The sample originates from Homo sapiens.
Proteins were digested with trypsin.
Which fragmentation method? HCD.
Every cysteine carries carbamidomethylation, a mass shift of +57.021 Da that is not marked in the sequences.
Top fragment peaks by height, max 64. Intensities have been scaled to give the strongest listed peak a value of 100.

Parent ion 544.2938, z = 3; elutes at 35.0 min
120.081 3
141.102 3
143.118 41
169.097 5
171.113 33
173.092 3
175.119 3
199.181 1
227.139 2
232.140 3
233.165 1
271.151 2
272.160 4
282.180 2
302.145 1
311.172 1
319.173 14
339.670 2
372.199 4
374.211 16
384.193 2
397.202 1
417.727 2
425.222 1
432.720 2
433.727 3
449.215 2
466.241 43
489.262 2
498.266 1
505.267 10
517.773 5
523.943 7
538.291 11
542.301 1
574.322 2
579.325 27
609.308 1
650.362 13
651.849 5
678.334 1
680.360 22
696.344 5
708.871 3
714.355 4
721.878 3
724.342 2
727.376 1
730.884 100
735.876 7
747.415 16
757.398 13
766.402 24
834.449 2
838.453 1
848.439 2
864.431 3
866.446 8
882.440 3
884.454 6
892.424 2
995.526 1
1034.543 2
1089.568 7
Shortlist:
- VATGGRPGTSPALFSGR (prob. 99%)
PTMs: none
Formula: C70H115N23O22
Calculated mass: 1629.8587 Da
Error: +0.5 ppm
Share of listed intensity explained: 86%
Cleavages seen: 13 of 16
Taxon: Homo sapiens
Observed mass: 1629.860 Da
Labelled peaks:
y15(2+) 730.884
y4 466.241
a2 143.118
b2 171.113
y5 579.325
y16(2+) 766.402
y14(2+) 680.360
y7 747.415
y7(2+) 374.211
y3 319.173
y16-H2O(2+) 757.398
y6 650.362
prec-H2O(3+) 538.291
b10-H2O 866.446
y11 1089.568
b10 884.454
internal PA 169.097
b12-H2O(2+) 517.773
y13(2+) 651.849
b3 272.160
internal TGGR 372.199
b10-H2O(2+) 433.727
y15-H2O(2+) 721.878
imm(F) 120.081
internal AT 173.092
y2 232.140
y1 175.119
internal PA-CO 141.102
internal PAL 282.180
b12-H2O 1034.543
y8 834.449
y4-NH3 449.215
internal GGR 271.151
y8(2+) 417.727
b4-H2O 311.172
y3-NH3 302.145
b6 542.301